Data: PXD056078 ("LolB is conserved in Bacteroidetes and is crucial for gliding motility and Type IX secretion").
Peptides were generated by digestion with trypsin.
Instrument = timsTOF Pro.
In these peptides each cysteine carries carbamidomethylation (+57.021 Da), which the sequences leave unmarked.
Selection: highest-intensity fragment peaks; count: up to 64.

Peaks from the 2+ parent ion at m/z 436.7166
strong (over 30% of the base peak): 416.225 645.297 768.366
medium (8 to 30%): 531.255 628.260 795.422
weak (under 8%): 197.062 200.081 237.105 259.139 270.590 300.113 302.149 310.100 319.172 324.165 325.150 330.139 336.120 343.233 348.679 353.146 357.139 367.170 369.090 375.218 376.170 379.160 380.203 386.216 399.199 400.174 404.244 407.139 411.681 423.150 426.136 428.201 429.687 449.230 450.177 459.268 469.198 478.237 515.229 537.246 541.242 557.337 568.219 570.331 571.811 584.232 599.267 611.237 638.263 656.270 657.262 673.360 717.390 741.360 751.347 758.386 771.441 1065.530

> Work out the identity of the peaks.
416.23 is y4; 645.30 is y6; 531.26 is y5; 628.26 is y6-NH3; 399.20 is y4-NH3; 319.17 is y3; 325.15 is b3-NH3; 741.36 is y7-NH3; 758.39 is y7; 357.14 is DPSG internal; 428.20 is precursor-NH3^2+; 324.17 is b3-H2O; 302.15 is y3-NH3

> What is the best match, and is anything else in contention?
NLNDPSGR, 99%

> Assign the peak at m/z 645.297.
The signal at m/z 645.297 corresponds to y6, namely the last 6 residues (NDPSGR), charge 1+.

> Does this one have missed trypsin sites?
None present.